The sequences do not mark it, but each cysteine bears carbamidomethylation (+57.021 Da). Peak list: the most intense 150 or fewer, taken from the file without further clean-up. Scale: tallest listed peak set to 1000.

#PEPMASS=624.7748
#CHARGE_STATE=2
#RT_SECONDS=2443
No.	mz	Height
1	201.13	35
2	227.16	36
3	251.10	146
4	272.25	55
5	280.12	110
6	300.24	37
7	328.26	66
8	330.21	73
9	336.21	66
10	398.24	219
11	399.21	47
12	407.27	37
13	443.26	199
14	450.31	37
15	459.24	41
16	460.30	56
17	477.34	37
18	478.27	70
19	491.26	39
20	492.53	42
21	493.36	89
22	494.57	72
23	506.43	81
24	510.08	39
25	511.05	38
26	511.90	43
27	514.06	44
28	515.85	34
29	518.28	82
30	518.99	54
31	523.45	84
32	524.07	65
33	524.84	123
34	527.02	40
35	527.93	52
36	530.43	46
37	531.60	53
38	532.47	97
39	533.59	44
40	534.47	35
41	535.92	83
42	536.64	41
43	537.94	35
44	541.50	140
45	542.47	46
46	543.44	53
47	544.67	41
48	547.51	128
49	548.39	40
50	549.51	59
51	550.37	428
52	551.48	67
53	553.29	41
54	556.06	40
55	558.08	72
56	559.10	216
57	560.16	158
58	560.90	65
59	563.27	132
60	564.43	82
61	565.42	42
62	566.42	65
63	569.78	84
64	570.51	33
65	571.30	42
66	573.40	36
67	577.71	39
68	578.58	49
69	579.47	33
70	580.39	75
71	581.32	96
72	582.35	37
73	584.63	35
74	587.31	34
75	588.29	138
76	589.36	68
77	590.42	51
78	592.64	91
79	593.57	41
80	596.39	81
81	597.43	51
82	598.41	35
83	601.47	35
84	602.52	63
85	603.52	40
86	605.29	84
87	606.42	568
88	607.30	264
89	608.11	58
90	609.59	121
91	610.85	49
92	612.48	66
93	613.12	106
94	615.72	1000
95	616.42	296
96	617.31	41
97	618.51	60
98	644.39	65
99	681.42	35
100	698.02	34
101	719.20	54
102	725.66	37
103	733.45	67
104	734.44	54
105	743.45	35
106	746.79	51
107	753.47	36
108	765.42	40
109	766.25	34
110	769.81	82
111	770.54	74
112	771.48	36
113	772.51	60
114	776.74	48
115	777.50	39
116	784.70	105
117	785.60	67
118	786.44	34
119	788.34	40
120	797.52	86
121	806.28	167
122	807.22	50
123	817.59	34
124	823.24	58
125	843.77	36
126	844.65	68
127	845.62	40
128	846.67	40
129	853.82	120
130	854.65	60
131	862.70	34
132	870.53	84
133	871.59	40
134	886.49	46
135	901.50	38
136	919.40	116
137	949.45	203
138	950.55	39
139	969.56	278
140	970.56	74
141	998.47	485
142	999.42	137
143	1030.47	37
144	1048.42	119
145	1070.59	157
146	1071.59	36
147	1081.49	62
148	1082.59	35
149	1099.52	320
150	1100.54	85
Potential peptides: {"SLELSDHSETM": "99%"}
Modifications: none
Elemental formula: C50H81N13O22S
Error: +0.9 ppm
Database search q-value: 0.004
Precursor neutral mass: 1247.535 Da
Labelled peaks: y2 = 251.10, y7 = 806.28, y8 = 919.40, y9 = 1048.42, y9 2+ = 524.84, y10 2+ = 581.32, b2 = 201.13, b3 = 330.21, b4 = 443.26, b9 = 998.47, b10 = 1099.52, b10 2+ = 550.37, b10-H2O = 1081.49, parent-H2O 2+ = 615.72, y7 isotope = 807.22, b9 isotope = 999.42, b10-H2O isotope = 1082.59, b10 isotope = 1100.54

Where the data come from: The sample comes from Homo sapiens. The sample: method: Orbitrap Fusion Lumos, chymotrypsin digest, CID. The digestion used chymotrypsin. Spectra were acquired by CID fragmentation. Fragments were measured at unit resolution, so match them within 0.5 m/z.